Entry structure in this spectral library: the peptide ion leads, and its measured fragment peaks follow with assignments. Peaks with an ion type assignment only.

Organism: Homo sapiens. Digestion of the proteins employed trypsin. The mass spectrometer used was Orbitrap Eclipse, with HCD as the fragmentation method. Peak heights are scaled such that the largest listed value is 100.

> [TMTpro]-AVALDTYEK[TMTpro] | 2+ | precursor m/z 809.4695
305.213	36	intact tag
348.255	23	a(1)
376.250	100	b(1)
447.323	13	a(2)
451.318	59	y(1)
475.318	70	b(2)
518.360	5	a(3)
546.355	62	b(3)
562.350	5	y(2)-H2O
580.360	30	y(2)
631.444	6	a(4)
659.438	28	b(4)
743.423	24	y(3)
774.465	62	b(5)
800.458	4	prec-H2O²⁺
844.470	50	y(4)
857.500	7	b(6)-H2O
875.512	22	b(6)
959.496	25	y(5)
1010.580	10	a(7)
1020.564	11	b(7)-H2O
1038.573	13	b(7)
1072.580	21	y(6)
1143.616	31	y(7)
1167.616	24	b(8)
1242.685	19	y(8)
Est. probability: 99%